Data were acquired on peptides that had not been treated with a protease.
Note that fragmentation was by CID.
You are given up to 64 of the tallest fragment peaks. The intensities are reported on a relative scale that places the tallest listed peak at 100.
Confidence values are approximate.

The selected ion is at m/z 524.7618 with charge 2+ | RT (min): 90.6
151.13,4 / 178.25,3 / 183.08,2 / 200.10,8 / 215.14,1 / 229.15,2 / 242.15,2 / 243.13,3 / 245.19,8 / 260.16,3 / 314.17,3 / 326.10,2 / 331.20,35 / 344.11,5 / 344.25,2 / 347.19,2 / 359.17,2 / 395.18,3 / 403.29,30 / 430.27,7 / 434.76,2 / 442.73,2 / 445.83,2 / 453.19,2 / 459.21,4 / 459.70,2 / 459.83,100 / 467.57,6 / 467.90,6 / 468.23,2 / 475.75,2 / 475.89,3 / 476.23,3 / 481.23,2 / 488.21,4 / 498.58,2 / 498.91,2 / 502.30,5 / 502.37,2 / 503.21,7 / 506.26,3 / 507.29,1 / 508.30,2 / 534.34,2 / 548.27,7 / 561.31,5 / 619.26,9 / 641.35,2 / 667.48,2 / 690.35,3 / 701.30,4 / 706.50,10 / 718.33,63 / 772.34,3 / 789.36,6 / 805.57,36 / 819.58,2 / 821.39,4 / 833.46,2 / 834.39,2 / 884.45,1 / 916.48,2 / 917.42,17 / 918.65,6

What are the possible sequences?
NLMEMVAQL (prob. 99%)

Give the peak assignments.
y2-H2O (242.15) | y2-NH3 (243.13) | y2 (260.16) | y3-NH3 (314.17) | y3 (331.20) | b3 (359.17) | y4 (430.27) | b4 (488.21) | y5 (561.31) | b5 (619.26) | y6 (690.35) | b6-NH3 (701.30) | b6 (718.33) | b7-NH3 (772.34) | b7 (789.36) | y7 (821.39) | b8 (917.42)
Likely co-fragmented peptide: RLIPIIVLL [z=2] - y2 (245.19) | y3 (344.25) | y6 (667.48) | b6 (706.50) | b7 (805.57) | b8 (918.65)